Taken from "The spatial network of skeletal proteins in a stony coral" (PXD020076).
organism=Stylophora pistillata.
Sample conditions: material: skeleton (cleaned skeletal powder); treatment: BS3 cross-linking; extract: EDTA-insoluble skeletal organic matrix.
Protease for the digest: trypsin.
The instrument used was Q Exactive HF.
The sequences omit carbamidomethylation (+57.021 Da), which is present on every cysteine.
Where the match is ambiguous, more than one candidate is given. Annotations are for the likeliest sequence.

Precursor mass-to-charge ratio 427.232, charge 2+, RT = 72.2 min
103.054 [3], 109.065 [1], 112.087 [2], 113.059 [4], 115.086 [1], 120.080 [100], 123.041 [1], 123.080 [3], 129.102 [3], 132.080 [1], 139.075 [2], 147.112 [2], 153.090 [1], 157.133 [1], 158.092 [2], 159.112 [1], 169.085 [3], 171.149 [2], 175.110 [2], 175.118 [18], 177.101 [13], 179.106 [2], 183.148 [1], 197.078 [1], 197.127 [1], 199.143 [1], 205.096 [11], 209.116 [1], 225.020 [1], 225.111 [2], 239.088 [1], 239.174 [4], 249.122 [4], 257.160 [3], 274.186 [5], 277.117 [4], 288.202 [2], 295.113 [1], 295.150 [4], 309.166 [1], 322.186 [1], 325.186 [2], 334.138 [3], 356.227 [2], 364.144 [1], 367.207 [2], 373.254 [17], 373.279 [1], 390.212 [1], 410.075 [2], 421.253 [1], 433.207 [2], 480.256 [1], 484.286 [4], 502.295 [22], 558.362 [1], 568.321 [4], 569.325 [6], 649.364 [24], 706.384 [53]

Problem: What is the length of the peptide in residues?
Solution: 7 residues in total.

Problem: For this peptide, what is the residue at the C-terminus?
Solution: Arginine (R).

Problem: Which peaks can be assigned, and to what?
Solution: 112.087 immonium R-NH3, 120.080 immonium F, 158.092 y1-NH3, 171.149 internal VV-CO, 175.118 y1, 177.101 a2, 199.143 internal VV, 205.096 b2, 249.122 internal FE-CO, 257.160 y2-NH3, 274.186 y2, 277.117 internal FE, 325.186 y5^2+, 334.138 internal GFE, 356.227 y3-NH3, 373.254 y3, 433.207 internal GFEV, 484.286 y4-H2O, 502.295 y4, 649.364 y5, 706.384 y6

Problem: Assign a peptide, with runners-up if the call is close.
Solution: FGFEVVR
Match confidence: confident
Also possible: none in contention

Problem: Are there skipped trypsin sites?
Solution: There are none.

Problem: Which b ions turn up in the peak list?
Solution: b2.

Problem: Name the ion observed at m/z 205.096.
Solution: The peak at m/z 205.096 is the ion b2, which here means the first 2 residues (FG), charge 1+.